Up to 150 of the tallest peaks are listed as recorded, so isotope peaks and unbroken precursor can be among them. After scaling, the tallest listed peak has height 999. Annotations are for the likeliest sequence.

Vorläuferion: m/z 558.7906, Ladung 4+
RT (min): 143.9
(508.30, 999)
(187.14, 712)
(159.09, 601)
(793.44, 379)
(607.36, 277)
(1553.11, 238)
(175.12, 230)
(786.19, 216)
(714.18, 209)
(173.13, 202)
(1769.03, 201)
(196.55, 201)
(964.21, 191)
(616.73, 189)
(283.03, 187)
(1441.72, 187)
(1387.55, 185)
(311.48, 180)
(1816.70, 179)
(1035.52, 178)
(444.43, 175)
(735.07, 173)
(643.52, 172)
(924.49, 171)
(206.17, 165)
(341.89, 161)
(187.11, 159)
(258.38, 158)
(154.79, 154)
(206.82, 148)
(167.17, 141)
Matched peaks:
* 175.12 = y1
* 508.30 = y4
* 607.36 = y5
* 793.44 = y6
* 924.49 = y7
* 1035.52 = y8-17
* 187.14 = a2
* 159.09 = immonium W
Top candidate: TLWHVLDSIDQMWVPVHR
How sure: 0.90
Also possible: none
Elemental formula: C103H154N28O26S; Calculated monoisotopic mass: 2231.1310 Da; Precursor mass error: +1.0 ppm; Explained intensity: 46%; Cleavages seen: 5 of 17; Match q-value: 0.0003; Protein match: Phosphoglycerate mutase (LOC115596456, A0A671YQM0); Position in protein: 66-83; Organism: Sparus aurata; Measured neutral mass: 2231.133 Da; Residues the ladder does not order: T1-Q11, P15-H17

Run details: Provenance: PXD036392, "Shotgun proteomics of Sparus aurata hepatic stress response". Sample: Sparus aurata. Liver proteins extracted in urea/thiourea/CHAPS, cleaned up, SP3 digestion with Trypsin/LysC; 500 ng peptides on nanoLC (50 cm C18 EASY-Spray) coupled to Q Exactive, positive-mode DDA top-10 HCD, label-free. Recorded for this sample: material: liver; trial: overcrowding; time: 54 days. Proteins were digested with trypsin. Data acquired on Q Exactive.